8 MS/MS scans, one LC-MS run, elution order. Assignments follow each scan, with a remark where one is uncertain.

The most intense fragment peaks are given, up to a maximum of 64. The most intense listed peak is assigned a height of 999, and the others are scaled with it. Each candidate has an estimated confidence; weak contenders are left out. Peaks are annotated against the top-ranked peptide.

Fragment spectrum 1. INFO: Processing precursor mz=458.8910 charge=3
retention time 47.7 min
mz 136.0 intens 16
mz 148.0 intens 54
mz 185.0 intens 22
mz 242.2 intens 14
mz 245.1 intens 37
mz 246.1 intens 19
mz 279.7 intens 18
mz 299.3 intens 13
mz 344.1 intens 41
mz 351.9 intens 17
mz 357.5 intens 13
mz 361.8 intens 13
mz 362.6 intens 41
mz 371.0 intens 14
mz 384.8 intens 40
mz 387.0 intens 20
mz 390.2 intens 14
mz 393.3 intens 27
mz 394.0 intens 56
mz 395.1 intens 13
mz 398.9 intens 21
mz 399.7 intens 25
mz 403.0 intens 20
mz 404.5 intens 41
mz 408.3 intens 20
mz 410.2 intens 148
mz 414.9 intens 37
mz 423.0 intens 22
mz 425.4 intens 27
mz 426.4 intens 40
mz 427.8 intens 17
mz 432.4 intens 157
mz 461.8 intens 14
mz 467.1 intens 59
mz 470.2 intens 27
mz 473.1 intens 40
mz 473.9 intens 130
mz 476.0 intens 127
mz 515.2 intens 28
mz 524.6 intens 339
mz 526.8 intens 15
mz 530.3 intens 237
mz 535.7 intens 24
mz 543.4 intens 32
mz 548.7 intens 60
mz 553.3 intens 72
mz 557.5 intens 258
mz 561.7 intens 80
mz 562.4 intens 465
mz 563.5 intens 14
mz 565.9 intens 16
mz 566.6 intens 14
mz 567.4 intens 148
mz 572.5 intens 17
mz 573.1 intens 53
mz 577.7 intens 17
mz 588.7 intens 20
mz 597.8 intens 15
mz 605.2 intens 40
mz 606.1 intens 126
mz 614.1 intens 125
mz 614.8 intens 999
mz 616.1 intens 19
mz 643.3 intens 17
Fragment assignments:
- y1, 148.0
- y8++, 567.4
- b7++, 476.0
- b8++, 557.5
- b9++, 614.1
- b3-H2O or b9+++, 410.2
Possible sequences:
* KIWHHTFYNE	0.85
Explained intensity: 18%
Protein: Actin (act1, P10989)

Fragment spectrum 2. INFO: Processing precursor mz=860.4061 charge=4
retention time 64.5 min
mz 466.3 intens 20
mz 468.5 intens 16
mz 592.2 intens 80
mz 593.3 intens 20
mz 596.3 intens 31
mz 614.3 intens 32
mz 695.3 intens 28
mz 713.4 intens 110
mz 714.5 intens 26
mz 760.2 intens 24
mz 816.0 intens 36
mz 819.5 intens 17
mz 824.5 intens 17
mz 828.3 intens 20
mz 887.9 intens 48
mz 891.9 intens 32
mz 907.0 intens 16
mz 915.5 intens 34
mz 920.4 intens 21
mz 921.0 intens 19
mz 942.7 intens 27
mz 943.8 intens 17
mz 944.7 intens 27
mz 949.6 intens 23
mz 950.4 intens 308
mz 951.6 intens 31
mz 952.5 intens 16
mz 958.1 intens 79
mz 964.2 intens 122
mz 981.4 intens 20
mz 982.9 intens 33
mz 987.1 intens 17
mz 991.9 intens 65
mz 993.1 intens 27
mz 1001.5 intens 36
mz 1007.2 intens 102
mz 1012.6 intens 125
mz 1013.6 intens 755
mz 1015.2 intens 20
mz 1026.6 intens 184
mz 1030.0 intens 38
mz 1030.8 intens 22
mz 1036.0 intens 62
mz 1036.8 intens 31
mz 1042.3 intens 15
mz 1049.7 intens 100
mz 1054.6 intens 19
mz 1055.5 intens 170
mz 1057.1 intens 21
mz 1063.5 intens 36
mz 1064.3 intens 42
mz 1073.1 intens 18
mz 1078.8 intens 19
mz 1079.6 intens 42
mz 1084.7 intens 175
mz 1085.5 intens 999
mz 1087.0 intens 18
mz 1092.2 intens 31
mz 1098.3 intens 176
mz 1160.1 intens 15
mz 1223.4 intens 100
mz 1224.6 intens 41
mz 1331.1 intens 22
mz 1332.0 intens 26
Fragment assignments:
- y5, 592.2
- y21++, 1223.4
- b30+++, 1098.3
- b20-H2O+++ or b20-NH3+++, 713.4
- y5 isotope, 593.3
Possible sequences:
* SVSEPSSM[Oxidation]TALSKSPNKHNRIFMTAEPMSEE	0.50
* SVSEPSSMTALSKSPNKHNRIFM[Oxidation]TAEPMSEE	0.15
Positional isomers that this scan does not fully resolve.

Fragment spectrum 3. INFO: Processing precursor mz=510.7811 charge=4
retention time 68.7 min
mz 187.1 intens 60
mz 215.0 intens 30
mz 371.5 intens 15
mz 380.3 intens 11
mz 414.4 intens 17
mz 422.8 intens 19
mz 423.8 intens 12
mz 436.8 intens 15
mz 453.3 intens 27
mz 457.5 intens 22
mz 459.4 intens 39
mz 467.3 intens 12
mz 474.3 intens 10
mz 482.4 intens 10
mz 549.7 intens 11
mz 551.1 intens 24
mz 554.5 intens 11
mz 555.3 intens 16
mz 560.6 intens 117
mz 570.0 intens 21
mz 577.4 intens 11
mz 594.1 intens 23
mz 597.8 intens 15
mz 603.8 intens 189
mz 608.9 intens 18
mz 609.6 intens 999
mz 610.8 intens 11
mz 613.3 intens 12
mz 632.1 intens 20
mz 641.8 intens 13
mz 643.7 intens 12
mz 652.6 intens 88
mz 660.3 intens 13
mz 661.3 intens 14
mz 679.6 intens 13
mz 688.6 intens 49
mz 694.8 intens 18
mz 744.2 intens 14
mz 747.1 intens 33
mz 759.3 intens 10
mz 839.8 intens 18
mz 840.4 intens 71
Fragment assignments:
- b2, 215.0
- b11-H2O++, 652.6
- a2, 187.1
- y15-NH3+++ or y15-H2O+++, 603.8
- y15+++ or y10++, 609.6
Possible sequences:
* TIPFLHIRKKSVDGNWE	0.90
Explained intensity: 63%
Protein: Fatty acid synthase subunit alpha (fas2, Q10289)

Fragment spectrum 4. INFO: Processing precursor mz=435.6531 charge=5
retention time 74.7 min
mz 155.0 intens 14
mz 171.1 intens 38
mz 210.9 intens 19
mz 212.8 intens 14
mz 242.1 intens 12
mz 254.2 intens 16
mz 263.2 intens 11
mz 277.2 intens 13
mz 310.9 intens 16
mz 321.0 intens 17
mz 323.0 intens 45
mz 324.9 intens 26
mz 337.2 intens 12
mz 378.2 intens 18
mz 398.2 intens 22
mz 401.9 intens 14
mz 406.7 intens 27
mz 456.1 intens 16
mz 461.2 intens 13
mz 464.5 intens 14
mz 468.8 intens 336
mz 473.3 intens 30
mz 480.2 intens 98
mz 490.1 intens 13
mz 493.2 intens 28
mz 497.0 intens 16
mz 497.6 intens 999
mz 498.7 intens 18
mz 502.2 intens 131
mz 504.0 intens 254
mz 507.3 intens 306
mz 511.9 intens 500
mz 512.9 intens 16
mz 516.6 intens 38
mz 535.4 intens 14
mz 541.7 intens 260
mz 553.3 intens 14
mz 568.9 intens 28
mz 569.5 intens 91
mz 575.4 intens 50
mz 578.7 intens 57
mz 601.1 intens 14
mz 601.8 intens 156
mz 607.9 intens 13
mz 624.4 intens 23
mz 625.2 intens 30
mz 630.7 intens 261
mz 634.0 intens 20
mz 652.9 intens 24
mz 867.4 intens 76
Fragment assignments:
- y12+++, 480.2
- y13+++, 504.0
- b2, 171.1
- y14+++ or b16+++, 541.7
- y16-H2O+++ or y16-NH3+++, 601.8
- y17-H2O+++ or y17-NH3+++, 630.7
Possible sequences:
* IGPSPTLAGMAKRTLKLKYE	0.95
Explained intensity: 25%
Protein: Fatty acid synthase subunit alpha (fas2, Q10289)

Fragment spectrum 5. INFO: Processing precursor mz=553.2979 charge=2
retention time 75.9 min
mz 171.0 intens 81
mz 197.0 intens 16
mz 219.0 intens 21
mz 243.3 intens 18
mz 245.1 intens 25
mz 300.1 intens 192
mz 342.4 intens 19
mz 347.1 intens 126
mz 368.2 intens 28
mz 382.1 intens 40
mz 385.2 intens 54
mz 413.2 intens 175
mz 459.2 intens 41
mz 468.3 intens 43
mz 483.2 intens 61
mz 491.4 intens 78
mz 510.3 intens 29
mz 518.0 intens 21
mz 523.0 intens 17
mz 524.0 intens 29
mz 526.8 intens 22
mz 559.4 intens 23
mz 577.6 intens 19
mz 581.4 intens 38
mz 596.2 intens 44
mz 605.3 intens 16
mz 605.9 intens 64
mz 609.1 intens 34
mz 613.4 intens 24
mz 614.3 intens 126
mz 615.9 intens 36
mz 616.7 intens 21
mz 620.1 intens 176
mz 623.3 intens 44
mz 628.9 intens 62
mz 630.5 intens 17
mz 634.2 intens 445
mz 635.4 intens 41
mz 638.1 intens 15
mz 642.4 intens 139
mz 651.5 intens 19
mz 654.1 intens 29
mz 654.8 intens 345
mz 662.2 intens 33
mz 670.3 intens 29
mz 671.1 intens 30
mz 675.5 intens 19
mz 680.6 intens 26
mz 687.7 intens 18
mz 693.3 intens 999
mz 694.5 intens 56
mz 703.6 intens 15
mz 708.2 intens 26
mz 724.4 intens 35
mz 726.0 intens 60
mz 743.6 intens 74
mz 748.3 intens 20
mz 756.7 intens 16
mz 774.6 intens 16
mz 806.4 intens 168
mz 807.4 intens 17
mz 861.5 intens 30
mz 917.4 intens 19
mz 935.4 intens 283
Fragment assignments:
- y2, 245.1
- y3, 382.1
- y4, 483.2
- y5, 596.2
- y6, 693.3
- y6++, 347.1
- y7, 806.4
- y8, 935.4
- y8++, 468.3
- b2, 171.0
- b3, 300.1
- b4, 413.2
- b5, 510.3
- b6, 623.3
- b7, 724.4
- b8, 861.5
- b6-H2O, 605.3
- a4, 385.2
- y7 isotope, 807.4
Possible sequences:
* AVELPLTHPE	0.99
Explained intensity: 50%
Protein: 26S proteasome regulatory subunit 4 homolog (mts2, P36612)

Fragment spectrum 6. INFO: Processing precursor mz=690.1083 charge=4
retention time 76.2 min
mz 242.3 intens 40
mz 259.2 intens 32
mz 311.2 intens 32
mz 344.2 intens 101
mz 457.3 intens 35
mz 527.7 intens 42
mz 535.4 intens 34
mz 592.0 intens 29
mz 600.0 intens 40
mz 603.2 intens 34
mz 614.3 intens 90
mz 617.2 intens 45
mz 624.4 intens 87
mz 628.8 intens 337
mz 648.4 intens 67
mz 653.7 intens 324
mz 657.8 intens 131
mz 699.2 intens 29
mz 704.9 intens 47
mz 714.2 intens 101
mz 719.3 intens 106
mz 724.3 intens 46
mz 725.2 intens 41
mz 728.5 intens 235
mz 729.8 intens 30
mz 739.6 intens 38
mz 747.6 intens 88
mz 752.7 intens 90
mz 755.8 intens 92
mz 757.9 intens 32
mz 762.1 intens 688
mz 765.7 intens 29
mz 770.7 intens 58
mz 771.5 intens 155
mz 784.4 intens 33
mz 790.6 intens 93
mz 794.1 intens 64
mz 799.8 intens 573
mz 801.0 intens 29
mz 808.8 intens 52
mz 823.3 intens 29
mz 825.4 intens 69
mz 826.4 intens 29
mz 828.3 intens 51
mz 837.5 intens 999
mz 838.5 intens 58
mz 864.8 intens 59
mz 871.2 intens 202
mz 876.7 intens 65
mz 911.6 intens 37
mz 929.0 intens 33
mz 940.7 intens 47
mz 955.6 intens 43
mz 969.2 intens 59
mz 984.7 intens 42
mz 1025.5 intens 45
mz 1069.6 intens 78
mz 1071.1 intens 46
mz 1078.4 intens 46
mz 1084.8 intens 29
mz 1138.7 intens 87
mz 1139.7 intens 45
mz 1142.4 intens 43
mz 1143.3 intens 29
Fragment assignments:
- y5, 603.2
- b14++, 657.8
- b17++, 757.9
- b23+++, 719.3
- b24+++, 762.1
- b27+++, 871.2
- y3-H2O, 344.2
- y14-H2O++, 714.2
- y23-H2O+++, 747.6
- b25+++ or y16-H2O++, 799.8
- b26+++ or b8-H2O, 837.5
Possible sequences:
* LDSIAKARGASAGDSGGGDRVVNQLLTE	0.99
Explained intensity: 47%
Protein: Cell division cycle protein 48 (cdc48, Q9P3A7)

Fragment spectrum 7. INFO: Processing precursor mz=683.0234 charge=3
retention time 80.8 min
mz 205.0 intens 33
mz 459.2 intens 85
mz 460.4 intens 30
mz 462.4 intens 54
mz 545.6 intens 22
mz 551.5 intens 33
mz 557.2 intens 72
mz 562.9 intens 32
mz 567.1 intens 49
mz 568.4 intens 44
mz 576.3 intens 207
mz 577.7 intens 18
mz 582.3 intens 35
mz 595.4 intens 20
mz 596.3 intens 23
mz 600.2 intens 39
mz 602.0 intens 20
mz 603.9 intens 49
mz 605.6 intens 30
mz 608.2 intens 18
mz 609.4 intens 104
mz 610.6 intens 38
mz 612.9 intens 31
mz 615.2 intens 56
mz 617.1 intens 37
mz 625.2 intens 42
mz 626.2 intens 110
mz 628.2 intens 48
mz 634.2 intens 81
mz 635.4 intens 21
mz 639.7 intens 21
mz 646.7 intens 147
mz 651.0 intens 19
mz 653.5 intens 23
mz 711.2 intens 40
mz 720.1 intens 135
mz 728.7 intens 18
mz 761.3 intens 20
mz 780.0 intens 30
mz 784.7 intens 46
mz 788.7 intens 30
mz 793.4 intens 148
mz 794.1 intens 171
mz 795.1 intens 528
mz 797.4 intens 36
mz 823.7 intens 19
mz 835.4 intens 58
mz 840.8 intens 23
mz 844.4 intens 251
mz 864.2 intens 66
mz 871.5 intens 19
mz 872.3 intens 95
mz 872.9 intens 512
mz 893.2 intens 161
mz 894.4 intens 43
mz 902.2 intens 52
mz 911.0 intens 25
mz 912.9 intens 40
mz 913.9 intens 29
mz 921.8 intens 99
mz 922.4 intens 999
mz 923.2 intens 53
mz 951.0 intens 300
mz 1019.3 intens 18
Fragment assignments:
- y2, 205.0
- y5, 462.4
- y6, 609.4
- y8, 795.1
- y12++, 605.6
- y18++, 911.0
- b11++, 545.6
- b14++, 720.1
- b15++, 793.4
- b16++, 844.4
- b17++, 872.9
- b18++, 922.4
- b19++, 951.0
- b19+++, 634.2
Possible sequences:
* LINNIAKAHGGYSVFTGVGE	0.98
Explained intensity: 56%
Protein: ATP synthase subunit beta, mitochondrial (atp2, P22068)

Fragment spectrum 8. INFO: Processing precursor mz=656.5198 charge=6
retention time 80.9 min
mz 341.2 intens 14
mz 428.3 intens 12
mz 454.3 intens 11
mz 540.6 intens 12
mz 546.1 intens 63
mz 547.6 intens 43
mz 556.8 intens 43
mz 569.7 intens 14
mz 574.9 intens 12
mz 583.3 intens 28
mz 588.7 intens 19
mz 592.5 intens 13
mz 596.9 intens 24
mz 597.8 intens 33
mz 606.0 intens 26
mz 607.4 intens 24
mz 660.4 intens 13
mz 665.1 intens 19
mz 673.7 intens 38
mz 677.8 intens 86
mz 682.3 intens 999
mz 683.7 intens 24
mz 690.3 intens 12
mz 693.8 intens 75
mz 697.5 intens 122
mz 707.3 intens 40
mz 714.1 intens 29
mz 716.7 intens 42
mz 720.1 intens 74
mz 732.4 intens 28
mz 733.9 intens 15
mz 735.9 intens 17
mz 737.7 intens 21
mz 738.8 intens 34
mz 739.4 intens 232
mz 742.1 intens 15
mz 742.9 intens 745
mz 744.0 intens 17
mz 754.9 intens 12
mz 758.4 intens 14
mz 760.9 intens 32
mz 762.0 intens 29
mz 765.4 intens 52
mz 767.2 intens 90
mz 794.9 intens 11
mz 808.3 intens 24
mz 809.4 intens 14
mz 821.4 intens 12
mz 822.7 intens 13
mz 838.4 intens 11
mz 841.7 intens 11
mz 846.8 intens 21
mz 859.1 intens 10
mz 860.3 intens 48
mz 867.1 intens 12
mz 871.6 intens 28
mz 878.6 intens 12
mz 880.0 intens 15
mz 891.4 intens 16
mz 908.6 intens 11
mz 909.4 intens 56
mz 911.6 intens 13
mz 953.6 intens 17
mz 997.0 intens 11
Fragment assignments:
- b11++, 606.0
- b19+++, 677.8
Possible sequences:
* LINIVTNKNTVPSDKSAFSPSGIRVGTPAMTTRGFKE	0.90
Explained intensity: 3%
Protein: Probable serine hydroxymethyltransferase, cytosolic (SPAC24C9.12c, O13972)

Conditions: Source species: Schizosaccharomyces pombe OY26. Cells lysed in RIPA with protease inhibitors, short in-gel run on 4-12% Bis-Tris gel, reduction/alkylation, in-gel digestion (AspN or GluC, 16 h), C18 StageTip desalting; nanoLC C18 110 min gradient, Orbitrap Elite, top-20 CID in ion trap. Conditions of this sample: strain: oy26; material: whole cell lysate; extract: in-gel digest with GluC. Proteins were subjected to digestion with Glu-C. Data were collected with CID fragmentation on LTQ Orbitrap Elite. MS2 resolution: low (0.5 m/z tolerance).